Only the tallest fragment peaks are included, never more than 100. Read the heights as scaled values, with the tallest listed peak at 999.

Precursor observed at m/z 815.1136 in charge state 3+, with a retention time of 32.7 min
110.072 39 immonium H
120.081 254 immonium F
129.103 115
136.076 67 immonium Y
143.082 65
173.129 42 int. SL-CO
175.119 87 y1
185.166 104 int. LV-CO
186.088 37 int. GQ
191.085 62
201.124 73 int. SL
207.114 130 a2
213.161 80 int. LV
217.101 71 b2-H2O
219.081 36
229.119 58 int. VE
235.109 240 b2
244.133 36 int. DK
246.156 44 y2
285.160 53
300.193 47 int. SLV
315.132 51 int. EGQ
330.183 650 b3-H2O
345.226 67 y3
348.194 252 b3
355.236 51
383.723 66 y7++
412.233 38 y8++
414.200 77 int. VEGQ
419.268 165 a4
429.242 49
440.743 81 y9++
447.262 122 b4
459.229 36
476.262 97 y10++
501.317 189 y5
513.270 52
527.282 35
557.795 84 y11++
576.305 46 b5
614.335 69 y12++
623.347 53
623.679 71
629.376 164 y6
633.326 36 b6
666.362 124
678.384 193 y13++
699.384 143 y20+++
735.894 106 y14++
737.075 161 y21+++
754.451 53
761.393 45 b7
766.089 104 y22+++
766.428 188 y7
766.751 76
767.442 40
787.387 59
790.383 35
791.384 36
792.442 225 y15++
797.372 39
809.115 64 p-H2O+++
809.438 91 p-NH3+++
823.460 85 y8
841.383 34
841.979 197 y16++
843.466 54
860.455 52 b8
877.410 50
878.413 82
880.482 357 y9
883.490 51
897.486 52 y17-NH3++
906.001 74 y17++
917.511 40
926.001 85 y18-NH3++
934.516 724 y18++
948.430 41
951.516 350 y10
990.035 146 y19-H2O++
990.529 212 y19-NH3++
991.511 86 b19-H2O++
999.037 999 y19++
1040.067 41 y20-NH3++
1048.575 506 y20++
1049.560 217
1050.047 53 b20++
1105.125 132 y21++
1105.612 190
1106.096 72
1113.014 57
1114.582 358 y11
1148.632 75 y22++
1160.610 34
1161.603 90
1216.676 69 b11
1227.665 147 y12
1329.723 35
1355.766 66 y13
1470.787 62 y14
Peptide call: FSLVEGQVLDKLYAGGHQGVVAR (0.99)
PTMs: none; Mass error: +7.0 ppm; Intensity explained: 82%; Cleavages seen: 21 of 22; From protein: RNA methyltransferase, TrmH family, group 3 (DVU_0042, Q72G19); Position in protein: 53-75; Organism: Nitratidesulfovibrio vulgaris

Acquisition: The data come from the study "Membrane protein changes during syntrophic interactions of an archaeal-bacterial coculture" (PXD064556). The study covers Nitratidesulfovibrio vulgaris str. Hildenborough and Methanococcus maripaludis S2. The sample: material: whole cells; medium: CCMA medium, anaerobic, 37 °C; time: stationary phase. The proteins were cleaved with trypsin. Note that the data were acquired on Orbitrap Exploris 480 with HCD fragmentation.